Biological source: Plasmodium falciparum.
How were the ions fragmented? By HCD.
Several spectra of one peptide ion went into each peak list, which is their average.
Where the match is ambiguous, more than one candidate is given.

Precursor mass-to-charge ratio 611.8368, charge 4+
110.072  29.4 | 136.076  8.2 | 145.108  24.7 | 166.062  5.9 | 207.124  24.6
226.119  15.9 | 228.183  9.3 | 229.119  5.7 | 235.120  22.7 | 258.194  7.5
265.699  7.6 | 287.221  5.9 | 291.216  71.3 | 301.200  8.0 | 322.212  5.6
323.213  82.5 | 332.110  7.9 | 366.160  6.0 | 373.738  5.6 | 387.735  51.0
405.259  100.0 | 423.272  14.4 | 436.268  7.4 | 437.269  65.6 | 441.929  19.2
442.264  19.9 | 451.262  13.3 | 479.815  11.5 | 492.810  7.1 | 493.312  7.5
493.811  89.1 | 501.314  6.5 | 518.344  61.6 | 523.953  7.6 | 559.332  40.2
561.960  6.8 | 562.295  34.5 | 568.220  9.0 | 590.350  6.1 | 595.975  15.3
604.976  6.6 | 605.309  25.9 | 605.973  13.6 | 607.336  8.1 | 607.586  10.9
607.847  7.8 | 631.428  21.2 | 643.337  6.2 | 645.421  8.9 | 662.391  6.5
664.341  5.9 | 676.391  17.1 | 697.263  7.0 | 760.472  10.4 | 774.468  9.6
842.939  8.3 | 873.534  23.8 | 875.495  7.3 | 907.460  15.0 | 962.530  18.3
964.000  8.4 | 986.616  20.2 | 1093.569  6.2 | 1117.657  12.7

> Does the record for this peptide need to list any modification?
Yes, list an iTRAQ 4-plex tag on the N-terminus, an iTRAQ 4-plex tag on K2 and an iTRAQ 4-plex tag on K17.

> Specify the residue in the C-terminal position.
Lysine, i.e. K.

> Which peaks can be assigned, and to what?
[(110.07, "immonium H"), (145.11, "intact tag"), (207.12, "internal-PH-CO"), (229.12, "internal-EV"), (235.12, "internal-PH"), (258.19, "b1"), (265.70, "b2++"), (291.22, "y1"), (323.21, "b3++"), (332.11, "internal-SDE"), (366.16, "internal-MPH"), (387.74, "b4++"), (405.26, "y2"), (437.27, "b5++"), (451.26, "b9+++"), (493.81, "b6++"), (501.31, "y3-NH3"), (518.34, "y3"), (523.95, "b11+++"), (559.33, "b7++"), (562.30, "b12+++"), (568.22, "internal-PHMSD"), (605.31, "b13+++"), (607.34, "prec-H2O++++"), (607.59, "prec-NH3++++"), (607.85, "prec-NH3++++ M+1"), (631.43, "y4"), (645.42, "b3"), (664.34, "y10++"), (676.39, "b9++"), (697.26, "internal-PHMSDE"), (760.47, "y5"), (774.47, "b4"), (842.94, "b12++"), (873.53, "b5"), (875.50, "y6"), (907.46, "b13++"), (962.53, "y7"), (964.00, "b14++"), (986.62, "b6"), (1093.57, "y8"), (1117.66, "b7")]

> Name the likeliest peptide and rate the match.
(itraq4)-IK(itraq4)DEVIMPHMSDELINK(itraq4)
Confidence: secure, 99%
Competing matches: none

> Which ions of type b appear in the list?
b1, b2, b3, b4, b5, b6, b7, b9, b11, b12, b13 and b14.

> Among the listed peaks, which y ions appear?
y1, y2, y3, y4, y5, y6, y7, y8 and y10.

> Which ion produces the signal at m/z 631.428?
m/z: 631.428 | Ion: y4 | Description: the last 4 residues (LINK), charge 1+